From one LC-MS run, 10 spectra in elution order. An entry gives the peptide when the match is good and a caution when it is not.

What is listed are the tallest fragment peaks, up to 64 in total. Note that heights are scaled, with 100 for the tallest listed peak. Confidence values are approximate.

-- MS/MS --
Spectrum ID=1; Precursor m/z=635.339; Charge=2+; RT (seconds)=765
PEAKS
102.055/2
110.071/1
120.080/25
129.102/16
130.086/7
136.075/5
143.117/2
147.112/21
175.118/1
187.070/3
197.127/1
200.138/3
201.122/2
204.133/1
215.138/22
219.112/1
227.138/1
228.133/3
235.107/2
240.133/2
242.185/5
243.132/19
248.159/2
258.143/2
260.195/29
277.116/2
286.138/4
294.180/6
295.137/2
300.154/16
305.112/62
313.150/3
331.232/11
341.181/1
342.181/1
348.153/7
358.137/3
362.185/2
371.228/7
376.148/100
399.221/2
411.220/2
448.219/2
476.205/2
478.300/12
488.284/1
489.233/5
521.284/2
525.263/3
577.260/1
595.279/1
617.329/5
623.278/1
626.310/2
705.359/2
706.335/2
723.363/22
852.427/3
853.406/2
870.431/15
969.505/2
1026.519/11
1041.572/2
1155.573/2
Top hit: IEGVFPTNYTK with an M+1 precursor
Posterior probability: 0.90
Theoretical neutral mass: 1267.6449 Da
Source protein: WH2 domain-containing protein (DDB_G0269708, Q55DC0)
Labelled peaks:
- imm(E), 102.06
- imm(F), 120.08
- y1-18, 129.10
- y1-17, 130.09
- imm(Y), 136.08
- y1, 147.11
- a2, 215.14
- b2, 243.13
- y2, 248.16
- int(EGV), 286.14
- int(PTN-18), 295.14
- b3, 300.15
- int(PTN), 313.15
- y6^2, 362.19
- a4, 371.23
- b4, 399.22
- y3, 411.22
- y4, 525.26
- int(PTNYT), 577.26
- y5, 626.31
- y6-18, 705.36
- y6-17, 706.34
- y6, 723.36
- y7-18, 852.43
- y7-17, 853.41
- y7, 870.43
- y8, 969.51
- y9, 1026.52

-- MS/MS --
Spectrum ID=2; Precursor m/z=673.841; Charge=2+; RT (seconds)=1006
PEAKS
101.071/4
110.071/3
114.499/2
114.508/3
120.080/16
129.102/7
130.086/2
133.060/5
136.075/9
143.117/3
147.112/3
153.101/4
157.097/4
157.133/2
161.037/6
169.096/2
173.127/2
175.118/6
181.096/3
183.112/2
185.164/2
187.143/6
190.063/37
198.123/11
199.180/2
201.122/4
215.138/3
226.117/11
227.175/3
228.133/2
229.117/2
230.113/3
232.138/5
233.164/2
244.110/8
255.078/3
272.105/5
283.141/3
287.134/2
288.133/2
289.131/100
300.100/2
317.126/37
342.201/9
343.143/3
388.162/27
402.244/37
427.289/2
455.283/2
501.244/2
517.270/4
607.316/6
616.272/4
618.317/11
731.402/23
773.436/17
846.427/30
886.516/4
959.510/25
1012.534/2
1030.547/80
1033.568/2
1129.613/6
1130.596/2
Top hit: (cam)-C(cam)VALDITDGLGR
Posterior probability: 0.70
Labelled peaks:
- y1, 175.12
- int(IT-28), 187.14
- a1, 190.06
- int(LD-28), 201.12
- int(IT), 215.14
- int(GLG), 228.13
- int(LD), 229.12
- y2, 232.14
- a2, 289.13
- b2, 317.13
- int(LDI), 342.20
- b3, 388.16
- y4, 402.24
- b4, 501.24
- y5, 517.27
- b5, 616.27
- y6, 618.32
- y7, 731.40
- y8, 846.43
- y9, 959.51
- y10-18, 1012.53
- y10, 1030.55
- y11, 1129.61

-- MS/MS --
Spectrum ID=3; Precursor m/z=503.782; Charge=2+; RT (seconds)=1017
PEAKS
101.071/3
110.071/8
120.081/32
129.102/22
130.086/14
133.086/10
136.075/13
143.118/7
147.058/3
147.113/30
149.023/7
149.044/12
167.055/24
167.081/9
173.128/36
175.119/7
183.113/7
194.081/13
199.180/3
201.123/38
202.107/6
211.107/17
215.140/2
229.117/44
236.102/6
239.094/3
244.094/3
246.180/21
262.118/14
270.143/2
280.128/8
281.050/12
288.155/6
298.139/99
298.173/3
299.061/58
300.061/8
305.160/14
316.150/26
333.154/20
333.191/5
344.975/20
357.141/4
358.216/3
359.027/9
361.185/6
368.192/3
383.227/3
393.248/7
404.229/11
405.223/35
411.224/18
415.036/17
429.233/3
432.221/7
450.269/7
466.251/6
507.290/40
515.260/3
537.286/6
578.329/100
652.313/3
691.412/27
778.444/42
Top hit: (fo)-TVSLAGGFVK
Posterior probability: 0.85
Lower-ranked matches: T(fo)VSLAGGFVK (0.05)
Theoretical neutral mass: 1005.5495 Da
Source protein: Coronin-A (corA, P27133)
Labelled peaks for the first candidate:
- imm(F), 120.08
- y1-18, 129.10
- y1-17, 130.09
- y1, 147.11
- a2, 201.12
- b2-18, 211.11
- b2, 229.12
- y2, 246.18
- int(GGF), 262.12
- a3, 288.16
- b3-18, 298.14
- b3, 316.15
- int(AGGF), 333.15
- int(GGFV), 361.19
- y3, 393.25
- b4-18, 411.22
- b4, 429.23
- y4, 450.27
- y5, 507.29
- y6, 578.33
- y7, 691.41
- y8, 778.44

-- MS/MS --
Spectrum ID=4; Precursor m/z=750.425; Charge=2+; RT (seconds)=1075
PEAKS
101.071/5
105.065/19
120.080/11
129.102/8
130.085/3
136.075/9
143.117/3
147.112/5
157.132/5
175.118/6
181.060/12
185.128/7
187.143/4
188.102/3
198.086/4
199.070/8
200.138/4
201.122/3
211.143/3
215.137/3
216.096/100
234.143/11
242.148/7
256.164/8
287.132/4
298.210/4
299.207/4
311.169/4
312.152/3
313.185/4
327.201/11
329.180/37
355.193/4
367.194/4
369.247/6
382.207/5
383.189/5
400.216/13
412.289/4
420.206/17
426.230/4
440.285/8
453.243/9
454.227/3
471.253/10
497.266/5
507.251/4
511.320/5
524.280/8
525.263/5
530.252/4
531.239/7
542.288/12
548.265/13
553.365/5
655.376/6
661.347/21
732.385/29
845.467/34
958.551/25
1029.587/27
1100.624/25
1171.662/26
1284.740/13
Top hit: SQLAAAILALQGESK
Posterior probability: 0.99
Theoretical neutral mass: 1498.8355 Da
Source protein: Citrate synthase, mitochondrial (cs, Q553V1)
Labelled peaks:
- imm(Q), 101.07
- y1-18, 129.10
- y1-17, 130.09
- y1, 147.11
- int(LA-28), 157.13
- int(LA), 185.13
- a2, 188.10
- b2-18, 198.09
- b2-17, 199.07
- b2, 216.10
- y2, 234.14
- int(QL), 242.15
- int(LAA), 256.16
- int(AIL), 298.21
- b3-18, 311.17
- b3-17, 312.15
- int(QLA), 313.19
- int(LAAA), 327.20
- b3, 329.18
- int(AAIL), 369.25
- b4-18, 382.21
- b4-17, 383.19
- b4, 400.22
- y4, 420.21
- b5-18, 453.24
- b5-17, 454.23
- b5, 471.25
- b6-18, 524.28
- b6-17, 525.26
- y5-18, 530.25
- y5-17, 531.24
- b6, 542.29
- y5, 548.27
- b7, 655.38
- y6, 661.35
- y7, 732.39
- y8, 845.47
- y9, 958.55
- y10, 1029.59
- y11, 1100.62
- y12, 1171.66
- y13, 1284.74

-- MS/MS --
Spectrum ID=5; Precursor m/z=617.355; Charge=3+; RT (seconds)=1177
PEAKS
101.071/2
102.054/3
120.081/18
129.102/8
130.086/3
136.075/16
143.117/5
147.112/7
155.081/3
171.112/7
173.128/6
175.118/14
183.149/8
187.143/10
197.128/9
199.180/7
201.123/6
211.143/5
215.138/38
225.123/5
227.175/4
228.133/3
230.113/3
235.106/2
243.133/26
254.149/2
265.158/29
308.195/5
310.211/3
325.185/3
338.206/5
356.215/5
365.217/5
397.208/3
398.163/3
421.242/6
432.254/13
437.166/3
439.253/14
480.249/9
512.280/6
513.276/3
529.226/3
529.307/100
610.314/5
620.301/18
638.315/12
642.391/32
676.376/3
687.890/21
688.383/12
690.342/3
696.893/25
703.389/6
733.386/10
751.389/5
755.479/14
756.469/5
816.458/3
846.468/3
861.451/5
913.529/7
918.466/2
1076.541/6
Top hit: ELITPPLGDGTILPGVTR with an M+1 precursor
Posterior probability: 0.99
Theoretical neutral mass: 1848.0357 Da
Source protein: Branched-chain-amino-acid aminotransferase (bcaA, Q54N47)
Labelled peaks:
- a1, 102.05
- int(LG-28), 143.12
- int(PG), 155.08
- int(LG), 171.11
- int(VT-28), 173.13
- y1, 175.12
- int(PL-28), 183.15
- int(LI-28), 199.18
- int(VT), 201.12
- int(PL), 211.14
- a2, 215.14
- b2-18, 225.12
- int(LI), 227.18
- b2, 243.13
- int(PGV), 254.15
- y5^2, 265.16
- int(PPL), 308.20
- b3-18, 338.21
- b3, 356.22
- int(PPLG), 365.22
- y4, 432.25
- b4-18, 439.25
- y5-17, 512.28
- y5, 529.31
- y6, 642.39
- y14-18^2, 687.89
- y14-17^2, 688.38
- y14^2, 696.89
- y7, 755.48

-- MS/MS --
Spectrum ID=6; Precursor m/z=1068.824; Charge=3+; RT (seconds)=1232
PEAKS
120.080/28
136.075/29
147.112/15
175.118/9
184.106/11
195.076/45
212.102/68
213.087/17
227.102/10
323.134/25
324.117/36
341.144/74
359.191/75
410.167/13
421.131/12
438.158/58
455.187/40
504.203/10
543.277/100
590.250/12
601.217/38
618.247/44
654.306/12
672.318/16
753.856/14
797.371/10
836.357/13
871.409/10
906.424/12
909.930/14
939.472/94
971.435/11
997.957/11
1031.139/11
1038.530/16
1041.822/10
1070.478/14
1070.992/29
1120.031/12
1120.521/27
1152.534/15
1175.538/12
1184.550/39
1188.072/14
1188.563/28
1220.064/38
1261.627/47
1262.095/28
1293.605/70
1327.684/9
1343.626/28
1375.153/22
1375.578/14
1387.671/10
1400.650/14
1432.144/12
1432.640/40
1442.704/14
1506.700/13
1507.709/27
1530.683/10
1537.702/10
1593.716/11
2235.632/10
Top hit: NPENYFAEVEQAAFSPSHM(ox)VPGIEPSPDK with an M+1 precursor
Posterior probability: 0.99
Theoretical neutral mass: 3202.4553 Da
Source protein: Catalase-A (catA, O77229)
Labelled peaks:
- imm(F), 120.08
- imm(Y), 136.08
- y1, 147.11
- a2, 184.11
- b2-17, 195.08
- b2, 212.10
- int(PD), 213.09
- int(PE), 227.10
- b3-18, 323.13
- b3-17, 324.12
- b3, 341.14
- y3, 359.19
- b4-17, 438.16
- b4, 455.19
- int(PENY), 504.20
- y5, 543.28
- a5, 590.25
- b5-17, 601.22
- b5, 618.25
- y6-18, 654.31
- y6, 672.32
- y14^2, 753.86
- y15^2, 797.37
- b7, 836.36
- y17^2, 906.42
- y9, 939.47
- y10, 1038.53
- y20^2, 1070.48
- y21^2, 1120.03
- y22-18^2, 1175.54
- y22^2, 1184.55
- y23-64^2, 1188.07
- y23-64^2 iso1, 1188.56
- y23^2, 1220.06
- y24^2, 1293.61
- y25^2, 1375.15
- b12-17, 1375.58
- y26^2, 1432.14
- y26^2 iso1, 1432.64
- y14, 1506.70
- y14 iso1, 1507.71
- y15, 1593.72

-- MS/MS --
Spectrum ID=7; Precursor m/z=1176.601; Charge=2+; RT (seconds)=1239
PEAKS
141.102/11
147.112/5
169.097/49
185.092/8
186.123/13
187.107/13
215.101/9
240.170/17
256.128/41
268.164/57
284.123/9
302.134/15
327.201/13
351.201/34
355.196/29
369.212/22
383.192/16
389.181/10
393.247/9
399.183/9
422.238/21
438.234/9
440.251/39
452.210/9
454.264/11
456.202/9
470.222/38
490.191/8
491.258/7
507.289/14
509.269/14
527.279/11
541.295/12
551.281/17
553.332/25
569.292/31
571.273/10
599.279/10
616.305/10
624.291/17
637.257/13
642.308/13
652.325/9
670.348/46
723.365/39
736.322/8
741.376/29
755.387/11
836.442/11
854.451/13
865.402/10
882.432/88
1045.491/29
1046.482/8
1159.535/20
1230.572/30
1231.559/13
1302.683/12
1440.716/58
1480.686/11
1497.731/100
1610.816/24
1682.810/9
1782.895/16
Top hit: DVSPAVTAIGPIANYPDYNFVK with an M+1 precursor
Posterior probability: 0.99
Theoretical neutral mass: 2350.1845 Da
Source protein: Mitochondrial-processing peptidase subunit beta (mppB, Q4W6B5)
Labelled peaks:
- int(PA-28), 141.10
- y1, 147.11
- int(PA), 169.10
- int(SP), 185.09
- a2, 187.11
- b2, 215.10
- int(SPA), 256.13
- int(PAV), 268.16
- b3-18, 284.12
- b3, 302.13
- int(VSPA), 355.20
- int(PAVT), 369.21
- y3, 393.25
- b4, 399.18
- int(PAVTA), 440.25
- b5-18, 452.21
- b5, 470.22
- int(NYPD), 490.19
- y4, 507.29
- a6, 541.30
- b6-18, 551.28
- int(PAVTAI), 553.33
- b6, 569.29
- int(PDYNF), 637.26
- b7-18, 652.33
- b8-18, 723.37
- int(PDYNFV), 736.32
- b8, 741.38
- b9-18, 836.44
- b9, 854.45
- y7-17, 865.40
- y7, 882.43
- y8, 1045.49
- y9, 1159.54
- y10, 1230.57
- y12, 1440.72
- y13, 1497.73
- y14, 1610.82
- y16, 1782.90

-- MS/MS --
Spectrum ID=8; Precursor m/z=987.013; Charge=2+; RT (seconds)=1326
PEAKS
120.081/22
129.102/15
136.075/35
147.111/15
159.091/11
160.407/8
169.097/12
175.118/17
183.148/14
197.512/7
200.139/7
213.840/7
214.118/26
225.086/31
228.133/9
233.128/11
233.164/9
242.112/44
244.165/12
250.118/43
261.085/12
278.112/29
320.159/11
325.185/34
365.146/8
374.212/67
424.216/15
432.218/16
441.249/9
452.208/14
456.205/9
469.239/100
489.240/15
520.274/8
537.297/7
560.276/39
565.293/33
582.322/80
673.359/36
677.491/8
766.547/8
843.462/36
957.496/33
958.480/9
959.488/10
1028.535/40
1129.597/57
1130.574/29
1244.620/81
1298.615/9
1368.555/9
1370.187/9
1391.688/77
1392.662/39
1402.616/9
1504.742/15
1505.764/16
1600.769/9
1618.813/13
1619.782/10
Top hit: (cam)-SPLNLFDTANGLIADAQR
Posterior probability: 0.25
Labelled peaks:
- imm(F), 120.08
- y1, 175.12
- int(LN-28), 200.14
- a2, 214.12
- int(LN), 228.13
- b2, 242.11
- int(PLN), 325.19
- y3, 374.21
- b4-17, 452.21
- b4, 469.24
- y4, 489.24
- y5, 560.28
- y11^2, 565.29
- b5, 582.32
- y6, 673.36
- y8, 843.46
- y9, 957.50
- y10, 1028.54
- y11, 1129.60
- y12, 1244.62
- y13, 1391.69
- y15, 1618.81

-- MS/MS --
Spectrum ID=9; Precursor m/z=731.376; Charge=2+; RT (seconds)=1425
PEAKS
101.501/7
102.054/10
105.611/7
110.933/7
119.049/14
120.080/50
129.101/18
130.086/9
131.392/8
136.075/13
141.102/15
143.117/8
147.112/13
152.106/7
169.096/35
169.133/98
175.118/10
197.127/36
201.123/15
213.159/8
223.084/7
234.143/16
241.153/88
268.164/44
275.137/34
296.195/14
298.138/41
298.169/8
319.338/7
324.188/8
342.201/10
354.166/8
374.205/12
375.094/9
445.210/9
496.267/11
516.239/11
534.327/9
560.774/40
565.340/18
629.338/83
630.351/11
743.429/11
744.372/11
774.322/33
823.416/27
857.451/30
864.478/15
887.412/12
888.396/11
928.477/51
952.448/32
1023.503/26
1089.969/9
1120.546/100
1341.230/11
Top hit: (fo)-VLTPAEFAEEISK
Posterior probability: 0.70
Labelled peaks:
- imm(E), 102.05
- imm(F), 120.08
- y1-18, 129.10
- y1-17, 130.09
- y1, 147.11
- a2, 213.16
- y2, 234.14
- b2, 241.15
- int(PAE), 298.14
- b3-18, 324.19
- b3, 342.20
- int(PAEFA), 516.24
- y10^2, 560.77
- y7, 823.42
- y8, 952.45
- y9, 1023.50
- y10, 1120.55

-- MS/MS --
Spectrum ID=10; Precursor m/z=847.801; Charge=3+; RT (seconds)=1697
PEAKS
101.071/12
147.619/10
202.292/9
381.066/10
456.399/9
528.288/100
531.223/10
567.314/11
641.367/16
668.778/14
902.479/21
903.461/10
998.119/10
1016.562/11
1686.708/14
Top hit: LLSQEFQPLVEQLINFLPQQR with an M+1 precursor
Posterior probability: 0.60
Labelled peaks:
- imm(Q), 101.07
- y4, 528.29
- int(PLVEQ), 567.31
- y5, 641.37
- y7, 902.48

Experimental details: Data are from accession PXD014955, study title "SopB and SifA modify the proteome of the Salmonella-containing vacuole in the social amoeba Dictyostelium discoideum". Organisms in this study: Dictyostelium discoideum and Salmonella enterica subsp. enterica serovar Typhimurium str. 14028S. Sample conditions: fraction: gel slice 6. Enzyme: trypsin. MS/MS on Q Exactive, fragmentation by HCD.